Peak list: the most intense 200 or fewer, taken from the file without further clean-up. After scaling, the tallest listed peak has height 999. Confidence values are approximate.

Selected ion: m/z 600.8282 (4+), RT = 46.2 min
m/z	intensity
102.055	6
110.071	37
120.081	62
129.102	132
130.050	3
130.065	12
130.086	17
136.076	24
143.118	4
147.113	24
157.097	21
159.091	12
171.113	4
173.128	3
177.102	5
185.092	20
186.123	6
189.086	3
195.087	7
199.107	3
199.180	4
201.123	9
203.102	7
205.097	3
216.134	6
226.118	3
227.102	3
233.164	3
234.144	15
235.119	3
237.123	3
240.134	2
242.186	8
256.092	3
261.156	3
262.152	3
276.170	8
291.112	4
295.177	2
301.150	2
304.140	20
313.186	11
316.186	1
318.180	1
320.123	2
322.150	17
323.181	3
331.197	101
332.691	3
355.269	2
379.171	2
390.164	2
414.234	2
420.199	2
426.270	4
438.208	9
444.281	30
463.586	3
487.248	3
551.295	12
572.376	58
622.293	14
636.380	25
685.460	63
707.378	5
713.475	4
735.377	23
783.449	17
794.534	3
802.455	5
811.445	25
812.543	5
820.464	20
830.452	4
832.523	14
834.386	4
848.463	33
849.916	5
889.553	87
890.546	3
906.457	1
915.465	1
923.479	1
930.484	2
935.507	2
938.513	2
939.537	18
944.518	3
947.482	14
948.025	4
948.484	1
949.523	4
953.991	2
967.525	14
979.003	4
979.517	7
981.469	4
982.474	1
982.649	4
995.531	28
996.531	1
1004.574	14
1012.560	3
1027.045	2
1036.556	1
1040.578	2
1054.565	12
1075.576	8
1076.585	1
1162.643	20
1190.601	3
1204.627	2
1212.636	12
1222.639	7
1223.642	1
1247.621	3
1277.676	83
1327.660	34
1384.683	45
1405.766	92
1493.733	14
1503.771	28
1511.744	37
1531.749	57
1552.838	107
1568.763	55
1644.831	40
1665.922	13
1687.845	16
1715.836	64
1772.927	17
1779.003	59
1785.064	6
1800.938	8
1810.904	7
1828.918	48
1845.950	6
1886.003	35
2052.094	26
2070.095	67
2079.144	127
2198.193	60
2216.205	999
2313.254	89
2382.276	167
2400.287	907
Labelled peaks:
110.071	imm(H)
120.081	imm(F)
129.102	y1-H2O
130.086	y1-NH3
147.113	y1
157.097	a2
177.102	internal-GF-CO
185.092	b2
186.123	internal-GK
195.087	internal-HG
205.097	internal-GF
216.134	y2-H2O
234.144	y2
235.119	internal-PH
242.186	internal-LK
276.170	internal-FK
301.150	internal-GKD
304.140	b3-H2O
313.186	y3-H2O
318.180	internal-GFL
320.123	internal-DGF
322.150	b3
323.181	internal-HGK
331.197	y3
355.269	internal-LKI
379.171	b4
414.234	internal-GKDL
426.270	y4-H2O
438.208	internal-HGKD
444.281	y4
572.376	y5
622.293	b6
685.460	y6
707.378	a7
735.377	b7
820.464	a8
830.452	b8-H2O
832.523	y7
848.463	b8
849.916	b16-NH3 2+
889.553	y8
906.457	b17-NH3 2+
938.513	y17-H2O 2+
979.003	b18 2+
995.531	b9
996.531	b9 isotope
1004.574	y9
1027.045	b19-NH3 2+
1162.643	y11
1277.676	y12
1405.766	y13
1493.733	b14-H2O
1511.744	b14
1552.838	y14
1568.763	b15
1665.922	y15
1687.845	a16
1715.836	b16
1779.003	y16
1810.904	b17-H2O
1828.918	b17
2052.094	b19-H2O
2070.095	b19
2079.144	y19
2198.193	y20-H2O
2216.205	y20
2313.254	y21
2400.287	prec
ID: SPHGKDLLFKDSADGFLKIPSK (prob. 0.99)
Chemical formula: C110H174N28O32; Error: -0.5 ppm; Bonds covered: 19 of 21; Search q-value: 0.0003; Protein match: Serotransferrin (TF, Q29443); Position in protein: 310-331; Species: Bos taurus; Residues the ladder does not order: K5-D6, S12-A13

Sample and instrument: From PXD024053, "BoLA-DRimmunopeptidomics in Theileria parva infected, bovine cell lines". Origin (species): Bos taurus. No protease was used to prepare these peptides.